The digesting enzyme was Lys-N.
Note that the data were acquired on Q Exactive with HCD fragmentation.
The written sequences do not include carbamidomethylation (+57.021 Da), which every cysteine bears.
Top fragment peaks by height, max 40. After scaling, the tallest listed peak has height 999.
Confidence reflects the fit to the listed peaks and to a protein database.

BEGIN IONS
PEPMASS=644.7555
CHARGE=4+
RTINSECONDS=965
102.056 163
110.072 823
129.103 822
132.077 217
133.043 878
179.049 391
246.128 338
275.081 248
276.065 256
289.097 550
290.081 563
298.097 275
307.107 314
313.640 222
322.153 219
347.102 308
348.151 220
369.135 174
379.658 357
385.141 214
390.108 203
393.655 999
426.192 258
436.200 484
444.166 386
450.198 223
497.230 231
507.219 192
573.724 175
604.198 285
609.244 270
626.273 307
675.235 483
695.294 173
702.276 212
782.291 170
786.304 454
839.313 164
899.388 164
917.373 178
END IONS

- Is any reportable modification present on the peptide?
  None to report.

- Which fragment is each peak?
  * 102.056 = imm. E
* 110.072 = imm. H
* 133.043 = imm. C(cam)
* 179.049 = y1
* 275.081 = NC internal
* 276.065 = CD internal
* 289.097 = y2-H2O
* 290.081 = y2-NH3
* 298.097 = CH internal
* 307.107 = y2
* 313.640 = b5^2
* 347.102 = CDA internal
* 369.135 = CHA internal
* 385.141 = b6-NH3^2
* 390.108 = NCD internal
* 393.655 = b6^2
* 426.192 = b3
* 444.166 = y3
* 450.198 = b7^2
* 497.230 = b4
* 507.219 = b8^2
* 573.724 = y9^2
* 604.198 = y4
* 609.244 = y10^2
* 626.273 = b5
* 675.235 = y5
* 702.276 = y12^2
* 782.291 = y13^2
* 786.304 = b6
* 839.313 = y14^2
* 899.388 = b7
* 917.373 = y7

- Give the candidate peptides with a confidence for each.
  KCHAECINCDAANDNKACHQC 0.99

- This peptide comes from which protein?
  MACPF domain-containing protein (BOX15_Mlig022132g2, A0A267E1U5), residues 985 to 1005; the same sequence is also encoded elsewhere (other genes: 3).

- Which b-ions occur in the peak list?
  b3, b4, b5, b6, b7 and b8.

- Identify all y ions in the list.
  y1, y2, y3, y4, y5, y7, y9, y10, y12, y13 and y14.